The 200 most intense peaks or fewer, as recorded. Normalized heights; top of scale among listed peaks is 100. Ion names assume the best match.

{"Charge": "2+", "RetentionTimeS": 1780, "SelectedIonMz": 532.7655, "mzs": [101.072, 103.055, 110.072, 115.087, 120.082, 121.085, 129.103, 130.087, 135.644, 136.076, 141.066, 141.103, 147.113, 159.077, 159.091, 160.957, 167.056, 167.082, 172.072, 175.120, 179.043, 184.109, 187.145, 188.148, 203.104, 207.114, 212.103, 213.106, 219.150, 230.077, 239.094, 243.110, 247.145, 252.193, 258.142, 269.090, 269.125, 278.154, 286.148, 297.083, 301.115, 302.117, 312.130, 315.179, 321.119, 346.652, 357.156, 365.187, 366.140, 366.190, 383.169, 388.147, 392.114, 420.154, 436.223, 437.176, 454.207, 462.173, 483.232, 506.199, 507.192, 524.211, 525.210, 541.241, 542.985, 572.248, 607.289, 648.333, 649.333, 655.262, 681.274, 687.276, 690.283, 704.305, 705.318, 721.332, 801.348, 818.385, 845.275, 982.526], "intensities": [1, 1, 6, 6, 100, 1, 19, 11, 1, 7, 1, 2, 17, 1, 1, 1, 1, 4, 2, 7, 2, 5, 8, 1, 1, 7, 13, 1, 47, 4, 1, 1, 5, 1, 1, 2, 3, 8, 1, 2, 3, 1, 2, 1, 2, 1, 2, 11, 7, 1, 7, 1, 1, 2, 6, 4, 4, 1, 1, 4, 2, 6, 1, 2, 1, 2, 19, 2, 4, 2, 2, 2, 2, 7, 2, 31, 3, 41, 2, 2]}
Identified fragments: 147.113 = y1+, 278.154 = y2+, 365.187 = y3+, 436.223 = y4+, 607.289 = y6+, 721.332 = y7+, 818.385 = y8+, 483.232 = y9++, 247.145 = b2+, 129.103 = y1-H2O+, 130.087 = y1-NH3+, 704.305 = y7-NH3+, 219.150 = a2+, 141.066 = int. AS-H2O, 159.077 = int. AS, 172.072 = int. NG, 184.109 = int. PN-CO, 212.103 = int. PN, 243.110 = int. GNA, 269.125 = int. PNG, 357.156 = int. NGNA, 383.169 = int. PNGN, 454.207 = int. PNGNA, 541.241 = int. PNGNAS, 120.082 = Imm-F, 121.085 = Imm-F 13C, 213.106 = int. PN 13C, 366.190 = y3+ 13C
Possible identities:
1. VFPNGNASMK (near certain, 99%)
PTMs: none; Molecular formula: C46H73N13O14S; Theoretical neutral mass: 1063.5121 Da; Precursor mass error: +4.1 ppm; Order taken from the database: G5-N6

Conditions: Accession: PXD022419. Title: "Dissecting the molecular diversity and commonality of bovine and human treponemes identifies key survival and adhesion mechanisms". Experimental condition: material: cell pellet. Digestion of the proteins employed trypsin. Instrument = Q Exactive.